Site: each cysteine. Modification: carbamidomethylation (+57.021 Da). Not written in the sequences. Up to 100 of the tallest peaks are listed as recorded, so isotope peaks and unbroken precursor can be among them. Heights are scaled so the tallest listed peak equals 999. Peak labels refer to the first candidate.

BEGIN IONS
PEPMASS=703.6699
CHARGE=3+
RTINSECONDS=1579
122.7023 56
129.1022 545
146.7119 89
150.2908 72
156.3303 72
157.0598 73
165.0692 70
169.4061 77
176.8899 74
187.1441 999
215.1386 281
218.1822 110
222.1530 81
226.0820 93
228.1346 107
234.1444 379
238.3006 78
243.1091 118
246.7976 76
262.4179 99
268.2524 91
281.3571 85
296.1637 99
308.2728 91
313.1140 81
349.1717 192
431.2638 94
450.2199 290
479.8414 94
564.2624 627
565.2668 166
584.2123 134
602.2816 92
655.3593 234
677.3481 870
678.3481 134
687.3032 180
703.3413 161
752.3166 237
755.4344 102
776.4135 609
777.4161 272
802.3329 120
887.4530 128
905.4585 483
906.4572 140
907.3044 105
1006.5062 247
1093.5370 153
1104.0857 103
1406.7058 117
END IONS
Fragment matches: y2 (234.1444), y3 (349.1717), y4 (450.2199), y5 (564.2624), y6 (677.3481), y7 (776.4135), y8 (905.4585), y9 (1006.5062), y10 (1093.5370), b2 (215.1386), y1-H2O (129.1022), y8-H2O (887.4530), a2 (187.1441), LN internal (228.1346), NQ internal (243.1091), y5+i (565.2668), y6+i (678.3481), y7+i (777.4161), y8+i (906.4572)
Candidate sequences:
#1 TLKNQSNDDSTEVLNTDSK (prob. 0.99)
Theoretical neutral mass: 2107.9869 Da | Intensity explained: 67% | Stretches of unproven order: T1-L2, K3-D9, S18-K19

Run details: Protein digestion was performed with trypsin. The measurements were made on Orbitrap Fusion.